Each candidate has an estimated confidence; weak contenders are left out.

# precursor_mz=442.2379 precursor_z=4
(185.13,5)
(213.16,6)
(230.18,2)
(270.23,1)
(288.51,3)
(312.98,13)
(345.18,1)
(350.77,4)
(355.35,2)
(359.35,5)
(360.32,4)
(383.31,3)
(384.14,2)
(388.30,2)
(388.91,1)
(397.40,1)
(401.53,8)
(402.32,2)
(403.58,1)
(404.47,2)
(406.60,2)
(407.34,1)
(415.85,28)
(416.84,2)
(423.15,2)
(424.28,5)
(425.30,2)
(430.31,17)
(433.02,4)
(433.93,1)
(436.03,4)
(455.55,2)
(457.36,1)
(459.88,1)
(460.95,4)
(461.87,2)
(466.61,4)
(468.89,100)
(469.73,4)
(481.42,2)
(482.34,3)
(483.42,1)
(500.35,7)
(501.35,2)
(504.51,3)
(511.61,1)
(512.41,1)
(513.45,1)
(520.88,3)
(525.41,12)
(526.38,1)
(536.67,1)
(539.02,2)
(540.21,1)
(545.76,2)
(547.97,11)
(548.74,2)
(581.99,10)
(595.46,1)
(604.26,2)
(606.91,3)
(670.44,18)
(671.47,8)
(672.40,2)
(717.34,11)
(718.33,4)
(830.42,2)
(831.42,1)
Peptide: THFSMLIPEVVDHIK
ID confidence: near certain, 99%
Other contenders: -
Theoretical neutral mass: 1764.9233 Da
Error: -0.4 ppm
Backbone bonds with an ion: 3 of 14
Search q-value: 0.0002
Neutral mass: 1764.922 Da
Peak identities: y_8 3+ 312.98 | b_6 2+ 359.35 | b_7 2+ 415.85 | y_8 2+ 468.89 | y_9 2+ 525.41 | y_10 2+ 581.99 | b_6 717.34 | b_6 M+1 718.33 | b_7 830.42 | b_7 M+1 831.42

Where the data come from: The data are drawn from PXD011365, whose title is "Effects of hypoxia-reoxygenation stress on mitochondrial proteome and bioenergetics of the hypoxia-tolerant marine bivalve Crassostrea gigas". The biological source of the sample is Magallana gigas. Recorded for this sample: material: gill mitochondria; extract: phosphoprotein-enriched mitochondrial proteins. Proteins were digested with trypsin. Fragment masses are of low resolution, good to about 0.5 m/z.